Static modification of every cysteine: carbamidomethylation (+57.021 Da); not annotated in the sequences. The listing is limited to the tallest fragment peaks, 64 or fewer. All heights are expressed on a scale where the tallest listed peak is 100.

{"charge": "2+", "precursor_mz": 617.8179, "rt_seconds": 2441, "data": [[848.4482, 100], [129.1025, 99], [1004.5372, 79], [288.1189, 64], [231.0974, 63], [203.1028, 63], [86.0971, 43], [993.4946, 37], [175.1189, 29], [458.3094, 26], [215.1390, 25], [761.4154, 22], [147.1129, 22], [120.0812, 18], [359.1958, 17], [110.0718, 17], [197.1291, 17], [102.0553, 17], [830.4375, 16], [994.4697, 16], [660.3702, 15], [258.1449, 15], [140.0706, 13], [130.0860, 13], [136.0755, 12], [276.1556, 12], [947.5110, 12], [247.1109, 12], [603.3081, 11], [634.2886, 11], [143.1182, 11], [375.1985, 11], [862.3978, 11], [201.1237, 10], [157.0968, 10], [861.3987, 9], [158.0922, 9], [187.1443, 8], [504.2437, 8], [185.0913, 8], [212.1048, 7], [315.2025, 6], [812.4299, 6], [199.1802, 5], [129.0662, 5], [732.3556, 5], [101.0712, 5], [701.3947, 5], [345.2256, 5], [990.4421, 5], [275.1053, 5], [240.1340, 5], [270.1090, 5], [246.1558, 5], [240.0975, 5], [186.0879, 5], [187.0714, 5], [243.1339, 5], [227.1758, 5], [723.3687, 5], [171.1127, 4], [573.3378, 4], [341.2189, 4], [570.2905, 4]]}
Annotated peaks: y1 +R = 175.1189, y2 +A = 246.1558, y3 +V = 345.2256, y4 +I = 458.3094, y5 +D = 573.3378, y6 +S = 660.3702, y7 +T = 761.4154, y8 +S = 848.4482, y9 +V = 947.5110, y10 +G = 1004.5372, b2 +TE = 231.0974, b3 +G = 288.1189, y1-NH3 = 158.0922, y8-H2O = 830.4375, b3-H2O = 270.1090, a2 = 203.1028, internal GV-CO = 129.1025, internal VA-CO = 143.1182, internal GV = 157.0968, internal VA = 171.1127, internal EG = 187.0714, immonium L/I = 86.0971, immonium E = 102.0553
Sequence: TEGVSTSDIVAR (0.99)
PTMs: none
Formula: C50H87N15O21
Bonds covered: 10 of 11
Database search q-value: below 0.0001

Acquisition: Sample source (organism): Drosophila melanogaster. Recorded for this sample: material: flight muscle. Enzyme: trypsin. MS/MS on Q Exactive HF, fragmentation by HCD.